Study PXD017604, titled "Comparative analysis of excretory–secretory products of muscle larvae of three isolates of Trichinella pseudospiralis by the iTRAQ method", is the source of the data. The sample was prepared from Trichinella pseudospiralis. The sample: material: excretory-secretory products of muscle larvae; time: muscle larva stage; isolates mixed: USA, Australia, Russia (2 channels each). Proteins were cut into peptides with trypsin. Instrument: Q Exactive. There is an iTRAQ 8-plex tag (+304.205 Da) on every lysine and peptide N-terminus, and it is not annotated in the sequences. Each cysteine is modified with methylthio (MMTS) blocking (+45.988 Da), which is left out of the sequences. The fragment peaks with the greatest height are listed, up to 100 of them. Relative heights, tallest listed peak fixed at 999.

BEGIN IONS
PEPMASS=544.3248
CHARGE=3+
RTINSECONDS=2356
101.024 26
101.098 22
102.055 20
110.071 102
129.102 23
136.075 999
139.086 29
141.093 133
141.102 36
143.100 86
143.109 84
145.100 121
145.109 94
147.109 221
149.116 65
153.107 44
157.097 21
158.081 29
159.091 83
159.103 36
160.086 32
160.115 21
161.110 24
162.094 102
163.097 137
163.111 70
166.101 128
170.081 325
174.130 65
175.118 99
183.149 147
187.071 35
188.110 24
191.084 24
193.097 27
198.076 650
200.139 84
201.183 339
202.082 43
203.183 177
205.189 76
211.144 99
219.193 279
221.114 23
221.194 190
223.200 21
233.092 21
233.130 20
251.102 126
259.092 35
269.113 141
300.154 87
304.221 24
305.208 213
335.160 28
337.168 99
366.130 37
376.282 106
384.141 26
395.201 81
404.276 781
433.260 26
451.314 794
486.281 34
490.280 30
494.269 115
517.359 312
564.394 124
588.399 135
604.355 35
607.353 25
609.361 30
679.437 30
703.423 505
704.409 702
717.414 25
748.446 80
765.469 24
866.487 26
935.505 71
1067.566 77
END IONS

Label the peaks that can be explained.
| m/z | ion |
|---|---|
| 136.075 | imm. Y |
| 300.154 | LAD internal |
| 305.208 | intact tag |
| 376.282 | a1 |
| 404.276 | b1 |
| 451.314 | y1 |
| 517.359 | b2 |
| 564.394 | y2 |
| 588.399 | b3 |
| 703.423 | b4 |
| 748.446 | y4-NH3 |
| 765.469 | y4 |
| 866.487 | b5 |
| 935.505 | b6-H2O |
| 1067.566 | b7 |

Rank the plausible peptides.
VLADYSNIK
ID confidence: 0.99

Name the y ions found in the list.
y1, y2 and y4.

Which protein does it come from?
Cytosol aminopeptidase (lap3, A0A0V0XIQ8), residues 232 to 240.

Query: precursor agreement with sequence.
From the calculated m/z, 544.3257, an error of -1.6 ppm follows.